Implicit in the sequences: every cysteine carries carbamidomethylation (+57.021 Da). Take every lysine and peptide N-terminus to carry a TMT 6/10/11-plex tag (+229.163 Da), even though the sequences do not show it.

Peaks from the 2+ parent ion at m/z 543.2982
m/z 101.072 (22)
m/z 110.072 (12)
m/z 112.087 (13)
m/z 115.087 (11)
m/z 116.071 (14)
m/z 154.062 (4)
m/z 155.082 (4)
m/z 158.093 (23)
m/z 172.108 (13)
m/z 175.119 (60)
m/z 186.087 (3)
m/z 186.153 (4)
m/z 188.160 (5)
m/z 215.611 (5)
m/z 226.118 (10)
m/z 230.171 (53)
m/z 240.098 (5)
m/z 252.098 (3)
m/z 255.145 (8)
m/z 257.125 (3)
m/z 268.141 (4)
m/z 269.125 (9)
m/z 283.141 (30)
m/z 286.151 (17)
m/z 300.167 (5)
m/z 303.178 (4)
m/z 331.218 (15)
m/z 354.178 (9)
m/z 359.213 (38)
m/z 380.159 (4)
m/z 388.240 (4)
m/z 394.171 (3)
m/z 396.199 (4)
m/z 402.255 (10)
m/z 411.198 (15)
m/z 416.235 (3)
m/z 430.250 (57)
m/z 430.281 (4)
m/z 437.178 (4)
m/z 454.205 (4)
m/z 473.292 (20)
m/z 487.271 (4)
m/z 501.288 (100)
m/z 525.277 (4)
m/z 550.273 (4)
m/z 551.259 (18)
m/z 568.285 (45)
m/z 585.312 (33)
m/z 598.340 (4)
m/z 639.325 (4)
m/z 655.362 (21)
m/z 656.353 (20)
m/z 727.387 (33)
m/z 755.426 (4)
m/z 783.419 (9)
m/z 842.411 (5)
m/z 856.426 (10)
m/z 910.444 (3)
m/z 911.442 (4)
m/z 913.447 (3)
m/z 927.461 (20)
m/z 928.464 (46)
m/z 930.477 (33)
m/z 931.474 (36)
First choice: EAAPGQQR (90%)
Molecular formula: C42[13C]4H77N14[15N]O15 | Calculated monoisotopic mass: 1084.5828 Da | Mass error: -0.9 ppm | Explained intensity: 68% | Backbone bonds with an ion: 7 of 7 | Species: Mus musculus | Observed mass: 1084.582 Da | Order not shown by the fragments: none
Matched peaks:
m/z 101.072 (22) = immonium Q
m/z 110.072 (12) = n/a
m/z 112.087 (13) = immonium R-NH3
m/z 115.087 (11) = n/a
m/z 116.071 (14) = n/a
m/z 154.062 (4) = n/a
m/z 155.082 (4) = internal PG
m/z 158.093 (23) = y1-NH3
m/z 172.108 (13) = n/a
m/z 175.119 (60) = y1
m/z 186.087 (3) = internal GQ
m/z 186.153 (4) = n/a
m/z 188.160 (5) = n/a
m/z 215.611 (5) = n/a
m/z 226.118 (10) = internal APG
m/z 230.171 (53) = cleaved tag
m/z 240.098 (5) = n/a
m/z 252.098 (3) = n/a
m/z 255.145 (8) = n/a
m/z 257.125 (3) = internal QQ
m/z 268.141 (4) = n/a
m/z 269.125 (9) = n/a
m/z 283.141 (30) = internal PGQ
m/z 286.151 (17) = y2-NH3
m/z 300.167 (5) = n/a
m/z 303.178 (4) = y2
m/z 331.218 (15) = a1
m/z 354.178 (9) = internal APGQ
m/z 359.213 (38) = b1
m/z 380.159 (4) = n/a
m/z 388.240 (4) = n/a
m/z 394.171 (3) = n/a
m/z 396.199 (4) = n/a
m/z 402.255 (10) = a2
m/z 411.198 (15) = internal PGQQ
m/z 416.235 (3) = n/a
m/z 430.250 (57) = b2
m/z 430.281 (4) = n/a
m/z 437.178 (4) = n/a
m/z 454.205 (4) = n/a
m/z 473.292 (20) = a3
m/z 487.271 (4) = n/a
m/z 501.288 (100) = b3
m/z 525.277 (4) = n/a
m/z 550.273 (4) = n/a
m/z 551.259 (18) = n/a
m/z 568.285 (45) = y5-NH3
m/z 585.312 (33) = y5
m/z 598.340 (4) = b4
m/z 639.325 (4) = y6-NH3
m/z 655.362 (21) = b5
m/z 656.353 (20) = y6
m/z 727.387 (33) = y7
m/z 755.426 (4) = a6
m/z 783.419 (9) = b6
m/z 842.411 (5) = n/a
m/z 856.426 (10) = n/a
m/z 910.444 (3) = n/a
m/z 911.442 (4) = n/a
m/z 913.447 (3) = n/a
m/z 927.461 (20) = n/a
m/z 928.464 (46) = n/a
m/z 930.477 (33) = n/a
m/z 931.474 (36) = n/a

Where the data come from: Sample: Mus musculus. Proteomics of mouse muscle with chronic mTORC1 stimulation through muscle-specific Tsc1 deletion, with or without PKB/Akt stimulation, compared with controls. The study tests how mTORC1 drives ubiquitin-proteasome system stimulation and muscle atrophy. enzyme=trypsin. The instrument was Q Exactive HF.